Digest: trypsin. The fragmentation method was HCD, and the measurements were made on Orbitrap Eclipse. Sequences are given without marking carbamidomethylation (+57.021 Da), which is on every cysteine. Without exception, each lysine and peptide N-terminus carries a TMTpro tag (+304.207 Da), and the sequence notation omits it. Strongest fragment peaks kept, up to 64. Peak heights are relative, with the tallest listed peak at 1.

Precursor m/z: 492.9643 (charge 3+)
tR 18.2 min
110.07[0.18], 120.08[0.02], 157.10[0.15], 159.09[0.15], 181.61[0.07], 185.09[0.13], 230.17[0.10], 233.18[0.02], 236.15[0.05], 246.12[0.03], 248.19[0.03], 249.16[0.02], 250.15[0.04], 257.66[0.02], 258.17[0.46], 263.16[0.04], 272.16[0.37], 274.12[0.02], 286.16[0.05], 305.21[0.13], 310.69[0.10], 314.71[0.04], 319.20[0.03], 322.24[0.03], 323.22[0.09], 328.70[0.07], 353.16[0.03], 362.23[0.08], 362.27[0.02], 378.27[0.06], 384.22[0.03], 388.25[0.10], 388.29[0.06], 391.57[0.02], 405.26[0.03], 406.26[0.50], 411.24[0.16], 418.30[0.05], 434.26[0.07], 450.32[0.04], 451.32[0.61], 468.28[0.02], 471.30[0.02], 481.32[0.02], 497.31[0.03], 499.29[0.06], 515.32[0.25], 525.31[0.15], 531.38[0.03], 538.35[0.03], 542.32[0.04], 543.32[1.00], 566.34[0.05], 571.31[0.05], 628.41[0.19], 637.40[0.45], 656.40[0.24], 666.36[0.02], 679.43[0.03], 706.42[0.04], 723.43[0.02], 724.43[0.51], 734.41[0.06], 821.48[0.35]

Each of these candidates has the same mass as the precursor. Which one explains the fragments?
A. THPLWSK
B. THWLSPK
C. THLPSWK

C; THLPSWK. b and y ions matched in the spectrum: 6 for A, 4 for B and 11 for C.

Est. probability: 99%
Peaks accounted for:
| m/z | ion |
|---|---|
| 451.32 | y(1) |
| 637.40 | y(2) |
| 319.20 | y(2)^2 |
| 724.43 | y(3) |
| 821.48 | y(4) |
| 411.24 | y(4)^2 |
| 406.26 | b(1) |
| 543.32 | b(2) |
| 272.16 | b(2)^2 |
| 656.40 | b(3) |
| 328.70 | b(3)^2 |
| 310.69 | y(2)-NH3^2 |
| 706.42 | y(3)-H2O |
| 525.31 | b(2)-H2O |
| 263.16 | b(2)-H2O^2 |
| 378.27 | a(1) |
| 515.32 | a(2) |
| 628.41 | a(3) |
| 157.10 | internal PS-CO |
| 185.09 | internal PS |
| 246.12 | internal SW-CO |
| 274.12 | internal SW |
| 110.07 | imm(H) |
| 159.09 | imm(W) |
| 305.21 | whole tag |